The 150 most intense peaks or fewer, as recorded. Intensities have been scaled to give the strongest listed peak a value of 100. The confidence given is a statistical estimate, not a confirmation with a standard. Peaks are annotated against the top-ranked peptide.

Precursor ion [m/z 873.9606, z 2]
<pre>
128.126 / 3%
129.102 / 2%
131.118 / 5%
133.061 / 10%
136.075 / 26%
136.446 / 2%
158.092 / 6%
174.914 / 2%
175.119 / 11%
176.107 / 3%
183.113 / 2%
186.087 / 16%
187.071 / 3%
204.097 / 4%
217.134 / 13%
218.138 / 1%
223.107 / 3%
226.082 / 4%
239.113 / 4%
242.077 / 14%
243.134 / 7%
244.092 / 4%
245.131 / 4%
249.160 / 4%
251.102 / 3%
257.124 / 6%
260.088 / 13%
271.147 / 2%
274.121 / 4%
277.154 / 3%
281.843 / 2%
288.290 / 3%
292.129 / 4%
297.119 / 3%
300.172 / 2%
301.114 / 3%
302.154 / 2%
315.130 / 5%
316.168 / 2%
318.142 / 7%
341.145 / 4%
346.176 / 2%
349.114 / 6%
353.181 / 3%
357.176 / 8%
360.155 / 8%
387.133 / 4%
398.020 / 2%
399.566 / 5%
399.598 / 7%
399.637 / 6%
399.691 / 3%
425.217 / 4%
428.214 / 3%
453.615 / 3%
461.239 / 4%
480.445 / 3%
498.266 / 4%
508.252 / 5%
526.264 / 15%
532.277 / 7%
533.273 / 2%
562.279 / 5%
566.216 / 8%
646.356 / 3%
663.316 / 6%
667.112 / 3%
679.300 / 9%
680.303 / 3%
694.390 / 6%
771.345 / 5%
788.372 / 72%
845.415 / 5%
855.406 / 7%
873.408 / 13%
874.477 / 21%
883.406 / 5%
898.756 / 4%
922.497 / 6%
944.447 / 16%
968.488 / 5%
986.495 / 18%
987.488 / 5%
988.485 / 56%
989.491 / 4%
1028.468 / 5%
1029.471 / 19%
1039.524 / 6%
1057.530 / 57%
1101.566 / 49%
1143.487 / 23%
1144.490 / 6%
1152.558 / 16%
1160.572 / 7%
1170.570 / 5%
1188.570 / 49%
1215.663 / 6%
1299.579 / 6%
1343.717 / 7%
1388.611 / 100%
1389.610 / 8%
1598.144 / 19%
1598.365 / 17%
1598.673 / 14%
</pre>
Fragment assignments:
y1 +R	175.12
y4 +C[+57.0215]VQ	562.28
y6 +PE	788.37
y8 +SI	988.49
y9 +L	1101.57
b2 +LY	277.15
b4 +QQ	533.27
b5 +L	646.36
y1-NH3	158.09
y6-NH3	771.35
a2	249.16
PEC[+57.0215] internal	387.13
imm Y	136.08
y8+i	989.49
What it could be:
#1 LYQQLLSIPEC[+57.0215]VQR [firm, 99%]
Formula: C77H127N21O23S | Monoisotopic mass: 1745.9134 Da | Share of listed intensity explained: 24% | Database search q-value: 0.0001 | Neutral mass: 1745.907 Da | Order taken from the database: L1-Y2, S7-I8, P9-E10, C11-Q13
Likely co-fragmented peptide: DGSVPFDSYVIC[+57.0215]C[+57.0215]AR (2+), giving b3 260.09, y4 566.22, y5 679.30, y8 1028.47, y9 1143.49

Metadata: The material is from Schistosoma mansoni. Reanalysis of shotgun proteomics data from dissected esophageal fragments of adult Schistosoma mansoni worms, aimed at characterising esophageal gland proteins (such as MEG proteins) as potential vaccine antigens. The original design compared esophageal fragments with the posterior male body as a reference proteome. Sample details: material: esophageal fragment of adult worm; time: adult, 45 days after mouse infection. Proteolysis was carried out with trypsin. MS used: Q Exactive HF.